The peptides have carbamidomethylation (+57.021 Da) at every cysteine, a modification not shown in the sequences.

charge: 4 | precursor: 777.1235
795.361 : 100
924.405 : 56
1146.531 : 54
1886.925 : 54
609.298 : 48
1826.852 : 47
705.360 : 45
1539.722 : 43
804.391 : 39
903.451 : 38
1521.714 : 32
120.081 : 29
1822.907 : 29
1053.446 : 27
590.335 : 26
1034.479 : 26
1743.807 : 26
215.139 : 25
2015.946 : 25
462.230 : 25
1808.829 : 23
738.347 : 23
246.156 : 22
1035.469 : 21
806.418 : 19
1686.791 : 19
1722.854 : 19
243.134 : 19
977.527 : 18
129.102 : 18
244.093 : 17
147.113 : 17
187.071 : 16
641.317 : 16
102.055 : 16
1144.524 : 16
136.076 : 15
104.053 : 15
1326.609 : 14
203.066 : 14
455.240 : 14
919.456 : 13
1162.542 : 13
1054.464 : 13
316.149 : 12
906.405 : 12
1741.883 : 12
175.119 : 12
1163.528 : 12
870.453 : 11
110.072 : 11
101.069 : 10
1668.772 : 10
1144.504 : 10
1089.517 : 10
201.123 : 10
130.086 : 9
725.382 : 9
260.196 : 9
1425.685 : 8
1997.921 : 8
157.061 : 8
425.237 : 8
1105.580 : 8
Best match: EIISIHSFHDM[+15.9949]VNFGTVQDDVDGCLLK, very strong, 99%
Mods: oxidation on M11
Measured neutral mass: 3104.465 Da
Ions assigned:
101.069 imm Q
102.055 a_1
104.053 imm M
110.072 imm H
120.081 imm F
129.102 y_1-H2O
130.086 y_1-NH3
147.113 y_1
215.139 a_2
243.134 b_2
260.196 y_2
425.237 b_4-H2O
455.240 b_8-H2O 2+
590.335 y_5
705.360 y_6
919.456 y_8
1034.479 y_9
1144.524 y_10-H2O
1162.542 y_10
1163.528 y_20 2+
1326.609 b_11
1425.685 b_12
1521.714 b_13-H2O
1539.722 b_13
1668.772 b_14-H2O
1686.791 b_14
1743.807 b_15
1826.852 b_16-H2O
Likely interfering peptide: AFVHWYVGEGMEEGEFSEAR (3+, m/z 777.34): y_1 175.119, y_2 246.156, y_4 462.230, y_5 609.298, b_5 641.317, y_7 795.361, b_7 903.451, y_8 924.405, y_9 1053.446, b_9 1089.517, b_10 1146.531

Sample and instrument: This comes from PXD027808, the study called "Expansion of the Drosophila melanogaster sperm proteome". Species of origin: Drosophila melanogaster. For digestion, trypsin was used. MS instrument: Q Exactive.